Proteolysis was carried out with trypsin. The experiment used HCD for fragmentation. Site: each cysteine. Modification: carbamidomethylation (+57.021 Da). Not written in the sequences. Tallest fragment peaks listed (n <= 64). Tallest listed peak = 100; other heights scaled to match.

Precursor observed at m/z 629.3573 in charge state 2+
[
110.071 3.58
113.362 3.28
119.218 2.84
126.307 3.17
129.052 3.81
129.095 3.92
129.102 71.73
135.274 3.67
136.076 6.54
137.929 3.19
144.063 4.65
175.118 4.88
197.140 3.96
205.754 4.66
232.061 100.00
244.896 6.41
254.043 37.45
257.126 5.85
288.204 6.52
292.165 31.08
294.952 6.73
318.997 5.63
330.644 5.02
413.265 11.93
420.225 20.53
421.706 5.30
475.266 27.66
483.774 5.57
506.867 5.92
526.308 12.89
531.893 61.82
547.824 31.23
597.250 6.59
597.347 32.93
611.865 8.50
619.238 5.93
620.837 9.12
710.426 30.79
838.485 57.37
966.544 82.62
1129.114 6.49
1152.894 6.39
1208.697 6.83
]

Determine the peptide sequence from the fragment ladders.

Precursor neutral mass is 1256.700 Da (m/z 629.3573, charge state 2+).

y ladder as read from the C-terminus, with water plus a proton (19.018) as the base:
y1 175.118: +156.100 = R
y2 288.204: +113.086 = L/I
y4 526.308: +238.104 = possibly H + T
y5 597.347: +71.039 = A
y6 710.426: +113.079 = L/I
y7 838.485: +128.059 = Q
y8 966.544: +128.059 = Q
How far from the last y ion to MH+? 291.16 = possibly K + Y

For the b series, read from the N-terminus and start from a proton (1.007):
b2 292.165: +291.158 = possibly K + Y
b3 420.225: +128.060 = Q

These steps get as far as [291.158 Da]QQLA[238.104 Da]LR, leaving the gaps open. Any L could be I.

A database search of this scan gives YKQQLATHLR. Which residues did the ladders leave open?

YK weighs 291.158, for the gap of 291.158.
TH weighs 238.107, for the gap of 238.104.
Total: 1256.699 Da calculated, 1256.700 Da from the precursor.

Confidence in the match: very high, 99%
Assignments:
110.071: immonium H
136.076: immonium Y
175.118: y1
257.126: internal QQ
288.204: y2
292.165: b2
420.225: b3
475.266: y8-NH3^2
483.774: y8^2
526.308: y4
547.824: y9^2
597.347: y5
620.837: precursor-NH3^2
710.426: y6
838.485: y7
966.544: y8